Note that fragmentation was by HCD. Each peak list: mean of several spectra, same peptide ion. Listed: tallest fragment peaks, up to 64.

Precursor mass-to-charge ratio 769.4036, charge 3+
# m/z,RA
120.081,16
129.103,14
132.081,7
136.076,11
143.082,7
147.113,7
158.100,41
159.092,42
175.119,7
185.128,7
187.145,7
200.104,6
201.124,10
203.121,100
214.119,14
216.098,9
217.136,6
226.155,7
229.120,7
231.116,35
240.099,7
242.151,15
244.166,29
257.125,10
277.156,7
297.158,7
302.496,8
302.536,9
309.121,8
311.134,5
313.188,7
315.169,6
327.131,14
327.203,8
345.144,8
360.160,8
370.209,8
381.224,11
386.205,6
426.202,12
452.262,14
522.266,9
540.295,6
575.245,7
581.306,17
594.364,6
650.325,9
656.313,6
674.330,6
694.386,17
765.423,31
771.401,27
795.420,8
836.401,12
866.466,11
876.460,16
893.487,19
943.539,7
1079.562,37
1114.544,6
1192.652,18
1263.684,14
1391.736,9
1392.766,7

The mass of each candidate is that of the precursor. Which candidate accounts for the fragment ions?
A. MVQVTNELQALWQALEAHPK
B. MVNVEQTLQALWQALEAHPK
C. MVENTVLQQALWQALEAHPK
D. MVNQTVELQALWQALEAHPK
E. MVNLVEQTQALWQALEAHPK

MVENTVLQQALWQALEAHPK (C). The b and y ion matches total 15 for A, 15 for B, 19 for C, 15 for D and 15 for E.

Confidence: 99%
Peaks accounted for:
| m/z | ion |
|---|---|
| 129.103 | y1-H2O |
| 147.113 | y1 |
| 159.092 | imm(W) |
| 185.128 | internal AL |
| 200.104 | internal QA |
| 201.124 | internal TV |
| 203.121 | a2 |
| 216.098 | internal NT |
| 226.155 | y2-H2O |
| 229.120 | internal VE |
| 231.116 | b2 |
| 242.151 | internal LQ |
| 244.166 | y2 |
| 257.125 | internal QQ |
| 297.158 | internal NTV-H2O |
| 313.188 | internal QAL |
| 315.169 | internal NTV |
| 327.131 | internal ENT-H2O |
| 345.144 | internal ENT |
| 360.160 | b3 |
| 370.209 | internal LQQ |
| 381.224 | y3 |
| 452.262 | y4 |
| 540.295 | y9^2 |
| 575.245 | b5 |
| 581.306 | y5 |
| 656.313 | b6-H2O |
| 674.330 | b6 |
| 694.386 | y6 |
| 765.423 | y7 |
| 866.466 | y15^2 |
| 876.460 | y8-NH3 |
| 893.487 | y8 |
| 1079.562 | y9 |
| 1114.544 | b10 |
| 1192.652 | y10 |
| 1263.684 | y11 |
| 1391.736 | y12 |